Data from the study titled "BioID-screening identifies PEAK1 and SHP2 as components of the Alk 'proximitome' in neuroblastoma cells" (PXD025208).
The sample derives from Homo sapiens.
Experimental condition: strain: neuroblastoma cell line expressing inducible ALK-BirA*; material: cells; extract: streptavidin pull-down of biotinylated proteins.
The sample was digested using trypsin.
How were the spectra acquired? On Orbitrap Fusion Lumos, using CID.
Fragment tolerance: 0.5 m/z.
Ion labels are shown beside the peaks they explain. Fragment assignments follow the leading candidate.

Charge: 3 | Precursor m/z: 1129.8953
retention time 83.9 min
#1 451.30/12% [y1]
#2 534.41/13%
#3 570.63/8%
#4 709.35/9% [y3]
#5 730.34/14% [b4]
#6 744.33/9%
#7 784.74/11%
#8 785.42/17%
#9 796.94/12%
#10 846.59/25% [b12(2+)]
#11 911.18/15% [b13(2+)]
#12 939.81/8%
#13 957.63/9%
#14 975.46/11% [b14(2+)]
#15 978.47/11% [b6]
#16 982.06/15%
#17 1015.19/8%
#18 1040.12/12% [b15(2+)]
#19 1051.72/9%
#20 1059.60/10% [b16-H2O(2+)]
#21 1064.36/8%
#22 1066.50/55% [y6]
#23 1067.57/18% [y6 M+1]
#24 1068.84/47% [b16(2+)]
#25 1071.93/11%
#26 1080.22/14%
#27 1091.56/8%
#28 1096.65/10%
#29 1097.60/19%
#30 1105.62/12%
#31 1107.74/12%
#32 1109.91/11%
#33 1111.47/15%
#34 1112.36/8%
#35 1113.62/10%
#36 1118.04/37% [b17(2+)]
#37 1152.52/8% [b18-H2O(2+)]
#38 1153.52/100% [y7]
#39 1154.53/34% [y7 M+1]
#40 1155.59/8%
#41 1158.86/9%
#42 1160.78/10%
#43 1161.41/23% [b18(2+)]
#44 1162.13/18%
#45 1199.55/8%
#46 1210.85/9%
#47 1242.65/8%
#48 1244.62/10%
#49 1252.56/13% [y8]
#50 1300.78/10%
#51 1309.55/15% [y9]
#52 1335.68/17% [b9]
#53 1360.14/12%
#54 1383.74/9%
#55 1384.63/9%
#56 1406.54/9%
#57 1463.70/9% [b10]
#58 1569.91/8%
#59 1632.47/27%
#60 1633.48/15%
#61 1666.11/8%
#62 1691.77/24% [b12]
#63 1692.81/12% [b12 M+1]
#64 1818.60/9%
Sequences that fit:
  (+304.21)-TQPVTFDEIQEVEEEGVSPMEEEK(+304.21) | confident, 99%
Formula: C134[13C]14H233N29[15N]4O54S
Monoisotopic mass: 3386.6572 Da
Precursor error: +2.0 ppm
Backbone bonds with an ion: 13 of 23
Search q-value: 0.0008
Neutral mass: 3386.664 Da
Order taken from the database: T1-V4, T5-F6, D7-I9, E11-V12, P19-E21